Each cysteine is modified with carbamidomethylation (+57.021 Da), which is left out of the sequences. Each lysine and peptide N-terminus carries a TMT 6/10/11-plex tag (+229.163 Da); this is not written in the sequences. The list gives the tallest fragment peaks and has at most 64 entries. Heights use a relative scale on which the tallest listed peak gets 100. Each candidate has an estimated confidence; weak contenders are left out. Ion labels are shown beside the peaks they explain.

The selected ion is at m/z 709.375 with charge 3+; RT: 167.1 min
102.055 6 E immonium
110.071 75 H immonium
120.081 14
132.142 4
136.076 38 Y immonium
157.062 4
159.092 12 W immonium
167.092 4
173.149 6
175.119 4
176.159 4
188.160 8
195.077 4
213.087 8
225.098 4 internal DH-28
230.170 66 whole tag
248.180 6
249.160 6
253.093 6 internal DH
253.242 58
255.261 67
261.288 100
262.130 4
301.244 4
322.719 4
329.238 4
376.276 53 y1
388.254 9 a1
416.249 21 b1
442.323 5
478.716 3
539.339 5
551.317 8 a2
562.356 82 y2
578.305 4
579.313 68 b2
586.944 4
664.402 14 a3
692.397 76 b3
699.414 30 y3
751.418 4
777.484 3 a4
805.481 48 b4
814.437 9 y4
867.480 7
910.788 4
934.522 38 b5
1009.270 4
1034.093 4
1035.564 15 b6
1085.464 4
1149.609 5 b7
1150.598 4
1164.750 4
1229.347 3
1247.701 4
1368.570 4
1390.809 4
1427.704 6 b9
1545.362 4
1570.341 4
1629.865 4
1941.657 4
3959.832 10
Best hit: WYILETNYDHWK
Confidence in the match: secure, 99%
Not ruled out: -
Chemical formula: C97[13C]8H146N20[15N]2O25 | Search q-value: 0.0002 | Observed mass: 2125.103 Da

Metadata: The sample originates from Mytilus galloprovincialis. Sample conditions: run type: fraction series; material: gills; mixed conditions: control, solvent control (acetone) and TDCPP 10 µg/L at 7 and 28 days; extract: high pH reversed-phase peptide fraction; fraction: fraction 7. The digestion used trypsin. Analysis was carried out on LTQ Orbitrap Elite.